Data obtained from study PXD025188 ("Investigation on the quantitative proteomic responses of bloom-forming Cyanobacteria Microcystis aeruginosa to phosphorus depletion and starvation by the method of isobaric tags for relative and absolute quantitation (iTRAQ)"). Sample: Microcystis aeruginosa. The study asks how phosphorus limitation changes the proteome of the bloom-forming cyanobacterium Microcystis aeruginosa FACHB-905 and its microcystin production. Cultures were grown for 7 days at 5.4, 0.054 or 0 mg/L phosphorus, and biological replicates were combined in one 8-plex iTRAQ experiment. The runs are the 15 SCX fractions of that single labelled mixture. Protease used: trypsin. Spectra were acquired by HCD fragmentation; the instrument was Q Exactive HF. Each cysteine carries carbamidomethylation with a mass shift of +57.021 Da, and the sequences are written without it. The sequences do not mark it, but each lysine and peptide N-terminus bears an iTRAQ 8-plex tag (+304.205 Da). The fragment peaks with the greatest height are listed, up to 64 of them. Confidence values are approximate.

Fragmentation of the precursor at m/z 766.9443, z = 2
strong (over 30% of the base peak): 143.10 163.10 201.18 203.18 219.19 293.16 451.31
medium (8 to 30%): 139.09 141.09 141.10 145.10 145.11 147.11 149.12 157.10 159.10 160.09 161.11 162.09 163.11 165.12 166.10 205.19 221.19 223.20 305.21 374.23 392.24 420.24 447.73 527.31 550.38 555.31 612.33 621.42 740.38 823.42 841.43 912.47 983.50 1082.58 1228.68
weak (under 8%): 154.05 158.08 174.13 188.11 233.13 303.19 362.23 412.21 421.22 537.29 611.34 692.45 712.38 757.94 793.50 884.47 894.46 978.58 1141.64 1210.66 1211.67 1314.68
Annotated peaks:
451.31	y1
550.38	y2
621.42	y3
692.45	y4
793.50	y5
978.58	y7
1141.64	y8
392.24	b1
555.31	b2
612.33	b3
740.38	b4
841.43	b5
912.47	b6
983.50	b7
1082.58	b8
537.29	b2-H2O
823.42	b5-H2O
894.46	b6-H2O
527.31	a2
712.38	a4
884.47	a6
757.94	prec-H2O 2+
305.21	intact tag
Interpretation: SYGQTAAVK
Probability correct: 0.99
Modifications: only the fixed ones | Calculated mass: 1531.8820 Da | Error: -5.2 ppm | Matched intensity: 28% | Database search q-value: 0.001 | Observed mass: 1531.874 Da